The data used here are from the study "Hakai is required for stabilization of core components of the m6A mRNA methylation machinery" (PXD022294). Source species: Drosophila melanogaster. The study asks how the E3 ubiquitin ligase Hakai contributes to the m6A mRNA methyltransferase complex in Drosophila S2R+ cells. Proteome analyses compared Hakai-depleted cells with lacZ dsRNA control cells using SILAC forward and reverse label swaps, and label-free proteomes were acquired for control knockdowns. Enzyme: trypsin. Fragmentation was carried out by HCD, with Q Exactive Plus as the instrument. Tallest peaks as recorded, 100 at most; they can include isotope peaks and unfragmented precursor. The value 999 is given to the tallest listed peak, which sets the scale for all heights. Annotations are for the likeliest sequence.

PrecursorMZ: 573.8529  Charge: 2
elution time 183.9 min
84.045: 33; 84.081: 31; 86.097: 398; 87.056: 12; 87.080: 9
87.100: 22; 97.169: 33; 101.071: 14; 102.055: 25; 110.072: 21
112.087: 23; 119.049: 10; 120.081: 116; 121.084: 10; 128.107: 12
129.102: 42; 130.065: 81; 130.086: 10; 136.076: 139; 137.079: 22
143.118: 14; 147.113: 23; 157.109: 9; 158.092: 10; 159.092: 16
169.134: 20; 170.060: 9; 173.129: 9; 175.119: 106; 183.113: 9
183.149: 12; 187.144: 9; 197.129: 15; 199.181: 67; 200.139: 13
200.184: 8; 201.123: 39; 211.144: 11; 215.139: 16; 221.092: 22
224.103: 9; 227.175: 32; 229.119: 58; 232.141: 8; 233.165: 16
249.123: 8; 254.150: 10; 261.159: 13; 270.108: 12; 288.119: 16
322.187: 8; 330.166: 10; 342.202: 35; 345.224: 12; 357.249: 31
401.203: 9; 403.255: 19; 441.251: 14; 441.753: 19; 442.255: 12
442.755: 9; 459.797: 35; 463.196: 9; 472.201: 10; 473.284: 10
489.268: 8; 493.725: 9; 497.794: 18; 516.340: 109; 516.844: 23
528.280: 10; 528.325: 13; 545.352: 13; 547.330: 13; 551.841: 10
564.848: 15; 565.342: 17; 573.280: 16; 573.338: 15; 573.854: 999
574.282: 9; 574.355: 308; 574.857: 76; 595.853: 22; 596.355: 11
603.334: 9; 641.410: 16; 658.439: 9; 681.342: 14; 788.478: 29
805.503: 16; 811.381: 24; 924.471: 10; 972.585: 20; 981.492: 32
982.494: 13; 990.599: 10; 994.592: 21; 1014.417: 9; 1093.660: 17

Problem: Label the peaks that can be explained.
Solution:
- y1 +R, 175.12
- y4 +LTR, 545.35
- y5 +I, 658.44
- y6 +F, 805.50
- y6 2+, 403.26
- y7 2+ +L, 459.80
- y8 2+ +L, 516.34
- b2 +DL, 229.12
- b3 +L, 342.20
- b4 +F, 489.27
- b8, 972.59
- y1-H2O, 157.11
- y1-NH3, 158.09
- y4-NH3, 528.33
- y5-NH3, 641.41
- y6-NH3, 788.48
- a2, 201.12
- precursor-H2O 2+, 564.85
- precursor-NH3 2+, 565.34
- precursor 2+, 573.85
- int LT-CO, 187.14
- int LT-H2O, 197.13
- int LL-CO, 199.18
- int LT, 215.14
- int LL, 227.18
- int LF-CO, 233.17
- int LF, 261.16
- imm(L/I), 86.10
- imm(R-NH3), 112.09
- imm(F), 120.08
- imm(L/I) M+1, 87.10
- imm(F) M+1, 121.08
- int LL-CO M+1, 200.18
- y8 2+ M+1, 516.84
- precursor 2+ M+1, 574.36
- precursor 2+ M+2, 574.86

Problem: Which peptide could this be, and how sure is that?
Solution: DLLFILTRR (confident)

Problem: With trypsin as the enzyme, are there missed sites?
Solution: 1, on the C-terminal side of R8.

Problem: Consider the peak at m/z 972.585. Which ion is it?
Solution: The peak at m/z 972.585 is the ion b8, which here means the first 8 residues (DLLFILTR), charge 1+.

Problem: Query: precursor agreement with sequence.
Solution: That is an error of -0.7 ppm, since the calculated m/z is 573.8533.

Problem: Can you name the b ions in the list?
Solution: b2, b3, b4 and b8.